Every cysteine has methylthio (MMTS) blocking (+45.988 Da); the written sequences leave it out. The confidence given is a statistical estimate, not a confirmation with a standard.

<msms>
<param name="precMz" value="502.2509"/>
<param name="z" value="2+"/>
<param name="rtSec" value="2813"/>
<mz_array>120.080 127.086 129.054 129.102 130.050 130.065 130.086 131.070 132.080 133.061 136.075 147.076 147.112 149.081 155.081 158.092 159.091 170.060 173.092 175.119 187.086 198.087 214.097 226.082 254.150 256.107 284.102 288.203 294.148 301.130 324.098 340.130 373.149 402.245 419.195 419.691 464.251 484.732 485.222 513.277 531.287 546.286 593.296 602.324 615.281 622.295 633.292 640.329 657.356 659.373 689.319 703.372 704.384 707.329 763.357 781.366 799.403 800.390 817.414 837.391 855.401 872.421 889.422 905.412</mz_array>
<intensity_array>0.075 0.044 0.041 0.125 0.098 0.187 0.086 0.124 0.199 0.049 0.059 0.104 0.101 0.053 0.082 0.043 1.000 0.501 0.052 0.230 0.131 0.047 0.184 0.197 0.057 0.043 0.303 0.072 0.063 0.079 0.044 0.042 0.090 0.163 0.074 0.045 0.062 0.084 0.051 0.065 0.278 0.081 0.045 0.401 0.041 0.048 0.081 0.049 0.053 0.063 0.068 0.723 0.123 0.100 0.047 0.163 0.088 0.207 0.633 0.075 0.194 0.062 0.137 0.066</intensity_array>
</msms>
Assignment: WNTAENLR [0.99]
Mods: none | Molecular formula: C43H66N14O14 | Calculated mass: 1002.4883 Da | Matched intensity: 49% | Neutral mass: 1002.487 Da
What each peak is:
mz,ion
155.081,int. TA-H2O
158.092,y1-NH3+
159.091,imm(W)
173.092,int. TA
175.119,y1+
284.102,b2-NH3+
288.203,y2+
301.130,b2+
402.245,y3+
513.277,y4-H2O+
531.287,y4+
602.324,y5+
703.372,y6+
799.403,y7-H2O+
800.390,y7-NH3+
817.414,y7+

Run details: organism=Marchantia polymorpha. The protease used was trypsin. Fragmentation: HCD; instrument: Orbitrap Exploris 480.